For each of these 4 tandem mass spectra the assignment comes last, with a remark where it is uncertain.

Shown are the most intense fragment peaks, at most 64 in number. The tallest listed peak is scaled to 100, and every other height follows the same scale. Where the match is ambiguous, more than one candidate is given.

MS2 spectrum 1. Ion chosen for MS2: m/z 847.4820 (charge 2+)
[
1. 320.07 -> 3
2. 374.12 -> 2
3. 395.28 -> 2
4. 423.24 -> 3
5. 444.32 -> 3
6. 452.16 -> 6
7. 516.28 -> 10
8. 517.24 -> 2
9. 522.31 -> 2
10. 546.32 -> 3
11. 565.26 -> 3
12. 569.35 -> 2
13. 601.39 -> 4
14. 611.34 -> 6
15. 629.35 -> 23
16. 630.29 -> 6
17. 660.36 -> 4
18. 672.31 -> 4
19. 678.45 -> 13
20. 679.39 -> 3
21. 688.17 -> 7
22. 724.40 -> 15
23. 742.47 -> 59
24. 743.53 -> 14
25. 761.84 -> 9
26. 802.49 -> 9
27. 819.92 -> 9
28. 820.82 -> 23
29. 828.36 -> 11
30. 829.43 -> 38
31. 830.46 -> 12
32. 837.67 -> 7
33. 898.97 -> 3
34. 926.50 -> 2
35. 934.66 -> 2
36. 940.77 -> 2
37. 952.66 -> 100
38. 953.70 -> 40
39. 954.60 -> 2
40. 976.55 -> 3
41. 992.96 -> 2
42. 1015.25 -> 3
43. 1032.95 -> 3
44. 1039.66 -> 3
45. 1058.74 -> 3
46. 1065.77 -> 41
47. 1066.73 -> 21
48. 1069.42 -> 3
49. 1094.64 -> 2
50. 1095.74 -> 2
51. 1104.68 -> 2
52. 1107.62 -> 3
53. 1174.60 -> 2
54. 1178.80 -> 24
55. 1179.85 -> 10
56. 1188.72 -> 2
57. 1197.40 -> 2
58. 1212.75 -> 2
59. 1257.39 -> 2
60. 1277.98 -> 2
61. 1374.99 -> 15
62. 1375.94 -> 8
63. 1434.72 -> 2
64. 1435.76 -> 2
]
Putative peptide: N[+0.9840]GM[+15.9949]PVLIPTNPVALIK - 95%
Chemical formula: C77H132N18O22S
Cleavages seen: 7 of 15
Order taken from the database: N1-G2, P4-V5, P8-V12, A13-L14, I15-K16
Explained peaks:
[
1. 320.07 -> 3 (b(3))
2. 374.12 -> 2 (unknown)
3. 395.28 -> 2 (unknown)
4. 423.24 -> 3 (unknown)
5. 444.32 -> 3 (y(4))
6. 452.16 -> 6 (unknown)
7. 516.28 -> 10 (b(5))
8. 517.24 -> 2 (b(5) isotope)
9. 522.31 -> 2 (unknown)
10. 546.32 -> 3 (unknown)
11. 565.26 -> 3 (unknown)
12. 569.35 -> 2 (unknown)
13. 601.39 -> 4 (a(6))
14. 611.34 -> 6 (b(6)-H2O)
15. 629.35 -> 23 (b(6))
16. 630.29 -> 6 (b(6) isotope)
17. 660.36 -> 4 (unknown)
18. 672.31 -> 4 (unknown)
19. 678.45 -> 13 (unknown)
20. 679.39 -> 3 (unknown)
21. 688.17 -> 7 (y(13)(2+))
22. 724.40 -> 15 (b(7)-H2O)
23. 742.47 -> 59 (b(7))
24. 743.53 -> 14 (b(7) isotope)
25. 761.84 -> 9 (y(14)(2+))
26. 802.49 -> 9 (unknown)
27. 819.92 -> 9 (unknown)
28. 820.82 -> 23 (unknown)
29. 828.36 -> 11 (unknown)
30. 829.43 -> 38 (unknown)
31. 830.46 -> 12 (unknown)
32. 837.67 -> 7 (y(8)-H2O)
33. 898.97 -> 3 (unknown)
34. 926.50 -> 2 (unknown)
35. 934.66 -> 2 (y(9)-H2O)
36. 940.77 -> 2 (unknown)
37. 952.66 -> 100 (y(9))
38. 953.70 -> 40 (y(9) isotope)
39. 954.60 -> 2 (unknown)
40. 976.55 -> 3 (unknown)
41. 992.96 -> 2 (unknown)
42. 1015.25 -> 3 (unknown)
43. 1032.95 -> 3 (unknown)
44. 1039.66 -> 3 (unknown)
45. 1058.74 -> 3 (unknown)
46. 1065.77 -> 41 (y(10))
47. 1066.73 -> 21 (y(10) isotope)
48. 1069.42 -> 3 (unknown)
49. 1094.64 -> 2 (unknown)
50. 1095.74 -> 2 (unknown)
51. 1104.68 -> 2 (unknown)
52. 1107.62 -> 3 (unknown)
53. 1174.60 -> 2 (unknown)
54. 1178.80 -> 24 (y(11))
55. 1179.85 -> 10 (y(11) isotope)
56. 1188.72 -> 2 (unknown)
57. 1197.40 -> 2 (unknown)
58. 1212.75 -> 2 (unknown)
59. 1257.39 -> 2 (unknown)
60. 1277.98 -> 2 (unknown)
61. 1374.99 -> 15 (y(13))
62. 1375.94 -> 8 (y(13) isotope)
63. 1434.72 -> 2 (b(14))
64. 1435.76 -> 2 (b(14) isotope)
]

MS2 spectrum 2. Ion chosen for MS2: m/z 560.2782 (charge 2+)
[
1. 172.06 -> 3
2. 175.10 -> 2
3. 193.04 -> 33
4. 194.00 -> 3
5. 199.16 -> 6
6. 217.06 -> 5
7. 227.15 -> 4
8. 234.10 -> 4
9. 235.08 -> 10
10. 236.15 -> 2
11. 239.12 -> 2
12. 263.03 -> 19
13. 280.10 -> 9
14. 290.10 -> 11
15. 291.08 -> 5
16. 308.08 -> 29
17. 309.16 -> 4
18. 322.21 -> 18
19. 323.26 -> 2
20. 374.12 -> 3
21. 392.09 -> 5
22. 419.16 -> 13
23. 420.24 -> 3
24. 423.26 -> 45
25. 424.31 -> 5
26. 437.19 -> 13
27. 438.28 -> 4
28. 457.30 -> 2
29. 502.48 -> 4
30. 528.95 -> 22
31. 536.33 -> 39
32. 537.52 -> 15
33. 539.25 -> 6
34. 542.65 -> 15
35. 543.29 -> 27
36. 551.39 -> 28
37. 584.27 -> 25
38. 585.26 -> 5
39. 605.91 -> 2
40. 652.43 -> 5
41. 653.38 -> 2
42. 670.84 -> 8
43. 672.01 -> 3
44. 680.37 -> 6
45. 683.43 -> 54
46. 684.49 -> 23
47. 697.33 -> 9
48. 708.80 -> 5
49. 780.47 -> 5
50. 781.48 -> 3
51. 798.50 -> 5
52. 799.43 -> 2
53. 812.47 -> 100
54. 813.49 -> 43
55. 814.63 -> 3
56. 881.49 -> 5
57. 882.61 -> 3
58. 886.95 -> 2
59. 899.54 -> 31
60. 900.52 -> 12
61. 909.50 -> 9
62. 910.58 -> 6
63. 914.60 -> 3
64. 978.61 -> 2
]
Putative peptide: [+57.0215]-YSEFLTFR - 85%
Chemical formula: C53H74N12O15
Cleavages seen: 7 of 7
Order taken from the database: none
Explained peaks:
[
1. 172.06 -> 3 (unknown)
2. 175.10 -> 2 (y(1))
3. 193.04 -> 33 (a(1))
4. 194.00 -> 3 (unknown)
5. 199.16 -> 6 (unknown)
6. 217.06 -> 5 (unknown)
7. 227.15 -> 4 (unknown)
8. 234.10 -> 4 (unknown)
9. 235.08 -> 10 (unknown)
10. 236.15 -> 2 (unknown)
11. 239.12 -> 2 (unknown)
12. 263.03 -> 19 (unknown)
13. 280.10 -> 9 (a(2))
14. 290.10 -> 11 (b(2)-H2O)
15. 291.08 -> 5 (unknown)
16. 308.08 -> 29 (b(2))
17. 309.16 -> 4 (unknown)
18. 322.21 -> 18 (y(2))
19. 323.26 -> 2 (unknown)
20. 374.12 -> 3 (unknown)
21. 392.09 -> 5 (unknown)
22. 419.16 -> 13 (b(3)-H2O)
23. 420.24 -> 3 (b(3)-H2O isotope)
24. 423.26 -> 45 (y(3))
25. 424.31 -> 5 (y(3) isotope)
26. 437.19 -> 13 (b(3))
27. 438.28 -> 4 (b(3) isotope)
28. 457.30 -> 2 (unknown)
29. 502.48 -> 4 (unknown)
30. 528.95 -> 22 (unknown)
31. 536.33 -> 39 (y(4))
32. 537.52 -> 15 (y(4) isotope)
33. 539.25 -> 6 (unknown)
34. 542.65 -> 15 (unknown)
35. 543.29 -> 27 (unknown)
36. 551.39 -> 28 (prec-H2O(2+))
37. 584.27 -> 25 (b(4))
38. 585.26 -> 5 (b(4) isotope)
39. 605.91 -> 2 (unknown)
40. 652.43 -> 5 (unknown)
41. 653.38 -> 2 (unknown)
42. 670.84 -> 8 (unknown)
43. 672.01 -> 3 (unknown)
44. 680.37 -> 6 (unknown)
45. 683.43 -> 54 (y(5))
46. 684.49 -> 23 (y(5) isotope)
47. 697.33 -> 9 (b(5))
48. 708.80 -> 5 (unknown)
49. 780.47 -> 5 (b(6)-H2O)
50. 781.48 -> 3 (b(6)-H2O isotope)
51. 798.50 -> 5 (b(6))
52. 799.43 -> 2 (b(6) isotope)
53. 812.47 -> 100 (y(6))
54. 813.49 -> 43 (y(6) isotope)
55. 814.63 -> 3 (unknown)
56. 881.49 -> 5 (y(7)-H2O)
57. 882.61 -> 3 (y(7)-H2O isotope)
58. 886.95 -> 2 (unknown)
59. 899.54 -> 31 (y(7))
60. 900.52 -> 12 (y(7) isotope)
61. 909.50 -> 9 (unknown)
62. 910.58 -> 6 (unknown)
63. 914.60 -> 3 (unknown)
64. 978.61 -> 2 (unknown)
]

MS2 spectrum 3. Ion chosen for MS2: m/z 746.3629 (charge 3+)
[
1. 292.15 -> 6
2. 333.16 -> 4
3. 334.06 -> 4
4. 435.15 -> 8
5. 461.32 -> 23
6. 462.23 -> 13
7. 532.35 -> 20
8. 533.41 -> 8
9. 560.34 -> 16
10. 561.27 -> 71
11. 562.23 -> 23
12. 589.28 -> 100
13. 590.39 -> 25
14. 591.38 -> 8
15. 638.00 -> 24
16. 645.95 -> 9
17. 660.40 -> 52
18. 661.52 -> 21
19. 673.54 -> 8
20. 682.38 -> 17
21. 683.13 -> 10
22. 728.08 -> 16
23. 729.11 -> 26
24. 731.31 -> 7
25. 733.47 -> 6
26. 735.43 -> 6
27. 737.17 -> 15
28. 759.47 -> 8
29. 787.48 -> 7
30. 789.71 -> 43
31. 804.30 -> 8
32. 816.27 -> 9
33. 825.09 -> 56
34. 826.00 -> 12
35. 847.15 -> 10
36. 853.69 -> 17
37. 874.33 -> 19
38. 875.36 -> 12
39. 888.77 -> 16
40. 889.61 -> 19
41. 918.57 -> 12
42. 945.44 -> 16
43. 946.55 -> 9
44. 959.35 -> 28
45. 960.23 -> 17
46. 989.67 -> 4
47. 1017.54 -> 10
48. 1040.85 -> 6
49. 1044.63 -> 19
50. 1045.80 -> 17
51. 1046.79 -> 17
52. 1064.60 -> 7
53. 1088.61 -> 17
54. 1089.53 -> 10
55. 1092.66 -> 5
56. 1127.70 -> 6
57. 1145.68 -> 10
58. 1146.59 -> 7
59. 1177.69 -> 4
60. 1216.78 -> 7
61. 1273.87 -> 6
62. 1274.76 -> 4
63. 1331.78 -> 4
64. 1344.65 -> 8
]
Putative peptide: [+57.0215]-FQEVPETGVTFADVAGADQAK - 75%
Explained peaks:
[
1. 292.15 -> 6 (unknown)
2. 333.16 -> 4 (b(2))
3. 334.06 -> 4 (unknown)
4. 435.15 -> 8 (unknown)
5. 461.32 -> 23 (y(4))
6. 462.23 -> 13 (unknown)
7. 532.35 -> 20 (y(5))
8. 533.41 -> 8 (y(5) isotope)
9. 560.34 -> 16 (unknown)
10. 561.27 -> 71 (b(4))
11. 562.23 -> 23 (b(4) isotope)
12. 589.28 -> 100 (y(6))
13. 590.39 -> 25 (y(6) isotope)
14. 591.38 -> 8 (unknown)
15. 638.00 -> 24 (b(11)-H2O(2+) or y(13)-H2O(2+))
16. 645.95 -> 9 (unknown)
17. 660.40 -> 52 (y(7))
18. 661.52 -> 21 (y(7) isotope)
19. 673.54 -> 8 (b(12)-H2O(2+))
20. 682.38 -> 17 (b(12)(2+))
21. 683.13 -> 10 (unknown)
22. 728.08 -> 16 (unknown)
23. 729.11 -> 26 (unknown)
24. 731.31 -> 7 (unknown)
25. 733.47 -> 6 (unknown)
26. 735.43 -> 6 (unknown)
27. 737.17 -> 15 (unknown)
28. 759.47 -> 8 (y(8))
29. 787.48 -> 7 (b(6))
30. 789.71 -> 43 (b(14)(2+))
31. 804.30 -> 8 (unknown)
32. 816.27 -> 9 (unknown)
33. 825.09 -> 56 (b(15)(2+))
34. 826.00 -> 12 (unknown)
35. 847.15 -> 10 (unknown)
36. 853.69 -> 17 (b(16)(2+))
37. 874.33 -> 19 (y(9))
38. 875.36 -> 12 (y(9) isotope)
39. 888.77 -> 16 (y(18)(2+) or b(17)(2+))
40. 889.61 -> 19 (unknown)
41. 918.57 -> 12 (unknown)
42. 945.44 -> 16 (b(8) or y(10))
43. 946.55 -> 9 (unknown)
44. 959.35 -> 28 (unknown)
45. 960.23 -> 17 (unknown)
46. 989.67 -> 4 (unknown)
47. 1017.54 -> 10 (unknown)
48. 1040.85 -> 6 (unknown)
49. 1044.63 -> 19 (b(9))
50. 1045.80 -> 17 (unknown)
51. 1046.79 -> 17 (unknown)
52. 1064.60 -> 7 (unknown)
53. 1088.61 -> 17 (unknown)
54. 1089.53 -> 10 (unknown)
55. 1092.66 -> 5 (y(11))
56. 1127.70 -> 6 (unknown)
57. 1145.68 -> 10 (b(10))
58. 1146.59 -> 7 (b(10) isotope)
59. 1177.69 -> 4 (unknown)
60. 1216.78 -> 7 (unknown)
61. 1273.87 -> 6 (unknown)
62. 1274.76 -> 4 (unknown)
63. 1331.78 -> 4 (y(14)-H2O)
64. 1344.65 -> 8 (unknown)
]

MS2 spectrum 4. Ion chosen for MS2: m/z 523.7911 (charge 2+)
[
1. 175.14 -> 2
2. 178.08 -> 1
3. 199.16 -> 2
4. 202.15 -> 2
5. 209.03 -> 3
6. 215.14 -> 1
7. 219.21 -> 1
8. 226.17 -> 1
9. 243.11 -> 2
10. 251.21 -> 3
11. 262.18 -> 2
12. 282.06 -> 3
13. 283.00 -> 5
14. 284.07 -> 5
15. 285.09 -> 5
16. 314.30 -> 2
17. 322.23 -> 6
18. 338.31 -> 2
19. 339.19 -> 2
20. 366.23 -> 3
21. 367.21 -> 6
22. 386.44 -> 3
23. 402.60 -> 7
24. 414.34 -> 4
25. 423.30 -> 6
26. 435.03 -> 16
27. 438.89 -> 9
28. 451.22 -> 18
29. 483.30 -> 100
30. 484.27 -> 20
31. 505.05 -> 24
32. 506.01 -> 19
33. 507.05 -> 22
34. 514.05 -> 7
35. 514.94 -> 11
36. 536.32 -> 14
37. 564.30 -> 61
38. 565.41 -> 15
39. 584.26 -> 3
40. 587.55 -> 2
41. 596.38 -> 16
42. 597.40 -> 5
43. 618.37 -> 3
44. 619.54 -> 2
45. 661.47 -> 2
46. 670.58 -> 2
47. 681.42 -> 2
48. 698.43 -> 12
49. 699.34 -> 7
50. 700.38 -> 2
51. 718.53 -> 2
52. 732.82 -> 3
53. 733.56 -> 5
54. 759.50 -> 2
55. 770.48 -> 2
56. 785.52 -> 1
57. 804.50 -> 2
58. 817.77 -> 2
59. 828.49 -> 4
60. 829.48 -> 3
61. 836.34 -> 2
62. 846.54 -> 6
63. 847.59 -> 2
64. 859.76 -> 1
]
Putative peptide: LEAHIPPGGR - 99%
Chemical formula: C46H75N15O13
Cleavages seen: 6 of 9
Order taken from the database: L1-E2, P7-G9
Explained peaks:
[
1. 175.14 -> 2 (y(1))
2. 178.08 -> 1 (unknown)
3. 199.16 -> 2 (unknown)
4. 202.15 -> 2 (unknown)
5. 209.03 -> 3 (unknown)
6. 215.14 -> 1 (unknown)
7. 219.21 -> 1 (unknown)
8. 226.17 -> 1 (unknown)
9. 243.11 -> 2 (b(2))
10. 251.21 -> 3 (unknown)
11. 262.18 -> 2 (unknown)
12. 282.06 -> 3 (unknown)
13. 283.00 -> 5 (unknown)
14. 284.07 -> 5 (unknown)
15. 285.09 -> 5 (unknown)
16. 314.30 -> 2 (b(3))
17. 322.23 -> 6 (unknown)
18. 338.31 -> 2 (unknown)
19. 339.19 -> 2 (unknown)
20. 366.23 -> 3 (unknown)
21. 367.21 -> 6 (y(7)(2+))
22. 386.44 -> 3 (unknown)
23. 402.60 -> 7 (unknown)
24. 414.34 -> 4 (unknown)
25. 423.30 -> 6 (a(4))
26. 435.03 -> 16 (unknown)
27. 438.89 -> 9 (unknown)
28. 451.22 -> 18 (b(4))
29. 483.30 -> 100 (y(5))
30. 484.27 -> 20 (y(5) isotope)
31. 505.05 -> 24 (unknown)
32. 506.01 -> 19 (unknown)
33. 507.05 -> 22 (unknown)
34. 514.05 -> 7 (unknown)
35. 514.94 -> 11 (prec-H2O(2+))
36. 536.32 -> 14 (a(5))
37. 564.30 -> 61 (b(5))
38. 565.41 -> 15 (b(5) isotope)
39. 584.26 -> 3 (unknown)
40. 587.55 -> 2 (unknown)
41. 596.38 -> 16 (y(6))
42. 597.40 -> 5 (y(6) isotope)
43. 618.37 -> 3 (unknown)
44. 619.54 -> 2 (unknown)
45. 661.47 -> 2 (b(6))
46. 670.58 -> 2 (unknown)
47. 681.42 -> 2 (unknown)
48. 698.43 -> 12 (unknown)
49. 699.34 -> 7 (unknown)
50. 700.38 -> 2 (unknown)
51. 718.53 -> 2 (unknown)
52. 732.82 -> 3 (unknown)
53. 733.56 -> 5 (y(7))
54. 759.50 -> 2 (unknown)
55. 770.48 -> 2 (unknown)
56. 785.52 -> 1 (unknown)
57. 804.50 -> 2 (unknown)
58. 817.77 -> 2 (unknown)
59. 828.49 -> 4 (unknown)
60. 829.48 -> 3 (unknown)
61. 836.34 -> 2 (unknown)
62. 846.54 -> 6 (unknown)
63. 847.59 -> 2 (unknown)
64. 859.76 -> 1 (unknown)
]

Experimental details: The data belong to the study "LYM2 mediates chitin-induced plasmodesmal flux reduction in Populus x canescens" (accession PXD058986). The sample was taken from Populus tremula x Populus alba. The study asks whether poplar LYM2 paralogs and PcLYM2-2 splice variants are made as proteins and bind chitin. Leaf protein extracts of soil-grown grey poplar were enriched on chitin magnetic beads, and the pull-downs were separated by SDS-PAGE, digested in-gel and analysed by LC-MS/MS; there is no control group. Leaf extract chitin magnetic-bead pull-down, SDS-PAGE, excised gel region in-gel trypsin digest, C18 stage tip; nanoLC on Acclaim PepMap RSLC, Orbitrap Velos Pro, data-dependent top15 CID in ion trap (MaxQuant peak lists). Enzymatic digestion was performed using trypsin. Measured on LTQ Orbitrap Velos. Expect fragment mass errors of up to 0.5 m/z.